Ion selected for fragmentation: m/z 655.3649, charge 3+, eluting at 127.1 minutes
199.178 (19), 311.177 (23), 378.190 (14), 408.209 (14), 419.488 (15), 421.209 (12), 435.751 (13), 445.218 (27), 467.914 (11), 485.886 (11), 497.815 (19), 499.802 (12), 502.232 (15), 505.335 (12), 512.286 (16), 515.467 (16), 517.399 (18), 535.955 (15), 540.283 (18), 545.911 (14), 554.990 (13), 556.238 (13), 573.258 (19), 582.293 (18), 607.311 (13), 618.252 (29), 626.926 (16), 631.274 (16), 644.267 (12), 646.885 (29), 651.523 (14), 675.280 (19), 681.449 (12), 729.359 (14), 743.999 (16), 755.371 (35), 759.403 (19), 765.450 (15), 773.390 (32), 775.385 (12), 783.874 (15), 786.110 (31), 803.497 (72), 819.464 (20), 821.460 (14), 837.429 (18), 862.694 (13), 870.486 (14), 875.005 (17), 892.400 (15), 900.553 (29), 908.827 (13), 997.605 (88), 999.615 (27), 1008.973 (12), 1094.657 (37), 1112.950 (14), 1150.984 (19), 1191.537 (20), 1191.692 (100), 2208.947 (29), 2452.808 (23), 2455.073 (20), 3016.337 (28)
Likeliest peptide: NTIPM[Oxidation]VTPPPPPVFSLLK
Confidence in the match: 90%
Other possibilities: n/a
Mods: oxidation on M5
Theoretical neutral mass: 1963.0853 Da
Precursor mass error: -6.3 ppm
Share of listed intensity explained: 35%
Backbone bonds with an ion: 7 of 17
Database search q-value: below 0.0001
Protein's organism: Homo sapiens
Measured neutral mass: 1963.073 Da
Residues the ladder does not order: N1-T2, I3-V6, P12-K18
Fragment annotation: 311.177: b3-H2O+; 556.238: b5-NH3+; 646.885: y12++; 755.371: b7-H2O+; 773.390: b7+; 803.497: y7+; 875.005: y16++; 900.553: y8+; 997.605: y9+; 1094.657: y10+; 1191.692: y11+

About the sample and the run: Organism: Homo sapiens. Recorded for this sample: material: esophageal biopsy. The proteins underwent trypsin digestion. Recorded on timsTOF Pro 2.